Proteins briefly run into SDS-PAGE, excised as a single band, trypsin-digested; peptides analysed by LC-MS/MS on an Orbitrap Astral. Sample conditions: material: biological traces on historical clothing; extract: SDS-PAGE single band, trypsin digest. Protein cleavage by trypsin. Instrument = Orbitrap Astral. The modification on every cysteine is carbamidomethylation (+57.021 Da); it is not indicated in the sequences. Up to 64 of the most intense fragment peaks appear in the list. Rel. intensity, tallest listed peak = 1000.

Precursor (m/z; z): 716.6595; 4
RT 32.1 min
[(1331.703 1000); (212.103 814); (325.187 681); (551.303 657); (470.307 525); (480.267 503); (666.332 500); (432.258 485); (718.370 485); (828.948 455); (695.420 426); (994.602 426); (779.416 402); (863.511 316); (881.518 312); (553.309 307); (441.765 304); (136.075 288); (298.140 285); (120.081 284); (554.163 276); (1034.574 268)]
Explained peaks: internal PN at 212.103; internal PEA at 298.140; internal PQV at 325.187; b8-H2O++ at 432.258; b4 at 470.307; y4 at 480.267; y5 at 551.303; y11++ at 553.309; y6 at 666.332; b6 at 695.420; y7 at 779.416; b8-H2O at 863.511; b8 at 881.518; b9 at 994.602; y10 at 1034.574; y13 at 1331.703
First choice: SRLLPQVSLITPNLPEAAALLDAPHAR - probable, 90%
Modifications: none
Molecular formula: C128H215N37O37
Theoretical neutral mass: 2862.6080 Da
Mass error: +0.3 ppm
Bond coverage: 11 of 26
Observed mass: 2862.609 Da
Order not shown by the fragments: S1-L4, P5-Q6, V7-S8, I10-L14, P15-E16, A18-L20, P24-R27